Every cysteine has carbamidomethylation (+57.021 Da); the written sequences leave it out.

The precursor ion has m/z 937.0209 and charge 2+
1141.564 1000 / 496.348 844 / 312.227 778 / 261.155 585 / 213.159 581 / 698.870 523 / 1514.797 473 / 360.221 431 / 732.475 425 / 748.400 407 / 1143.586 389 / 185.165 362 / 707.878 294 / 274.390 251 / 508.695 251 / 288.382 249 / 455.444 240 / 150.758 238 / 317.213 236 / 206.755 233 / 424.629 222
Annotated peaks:
261.155	y2
360.221	y3
1141.564	y10
213.159	b2
312.227	b3
496.348	b5
732.475	b7
707.878	b13^2
698.870	b13-H2O^2
748.400	b14-H2O^2
185.165	a2
Leading candidate: VLVLAVHPHMETSVVNK
Confidence in the match: 90%
Mods: none
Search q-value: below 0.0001
From protein: Nitroreductase (BATR1942_15900, A0ABN3ZDM7)
Residues the ladder does not order: V1-L2, L4-A5, V6-H7, P8-S13, N16-K17

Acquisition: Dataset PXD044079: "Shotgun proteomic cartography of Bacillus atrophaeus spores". Taxon: Bacillus atrophaeus ATCC 9372. Peptides were generated by digestion with trypsin. Measurements were performed with Q Exactive HF as the instrument.